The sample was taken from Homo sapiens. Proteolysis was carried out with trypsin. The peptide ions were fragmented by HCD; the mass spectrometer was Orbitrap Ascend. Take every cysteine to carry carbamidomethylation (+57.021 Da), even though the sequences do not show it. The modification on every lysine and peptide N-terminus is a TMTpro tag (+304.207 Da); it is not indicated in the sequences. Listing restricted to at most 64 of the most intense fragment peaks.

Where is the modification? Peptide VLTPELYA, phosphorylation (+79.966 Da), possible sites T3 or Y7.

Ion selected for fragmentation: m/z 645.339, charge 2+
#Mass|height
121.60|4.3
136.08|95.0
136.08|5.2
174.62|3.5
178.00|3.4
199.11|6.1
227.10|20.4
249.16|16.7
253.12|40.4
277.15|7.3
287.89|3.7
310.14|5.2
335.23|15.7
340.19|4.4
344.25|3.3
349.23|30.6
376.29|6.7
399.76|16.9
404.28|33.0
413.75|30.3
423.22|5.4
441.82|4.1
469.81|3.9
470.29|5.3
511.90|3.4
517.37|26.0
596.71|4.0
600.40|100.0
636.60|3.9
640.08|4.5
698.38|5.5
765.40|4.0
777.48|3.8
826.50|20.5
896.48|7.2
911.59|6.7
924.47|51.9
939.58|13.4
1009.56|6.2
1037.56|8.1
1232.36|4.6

Site: T3. Peptide: VLT[Phospho]PELYA. When tested against y2 at 253.12, b5 at 924.47 and b6 at 1037.56, the placement at T3 holds and the placement at Y7 does not.

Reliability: 99%
Annotation: 136.08: imm. Y | 199.11: internal PE-CO | 227.10: internal PE | 249.16: internal LY-CO | 253.12: y2 | 277.15: internal LY | 340.19: internal PEL | 376.29: a1 | 404.28: b1 | 517.37: b2 | 600.40: b3-H3PO4 | 698.38: b3 | 826.50: b5-H3PO4 | 896.48: a5 | 924.47: b5 | 939.58: b6-H3PO4 | 1009.56: a6 | 1037.56: b6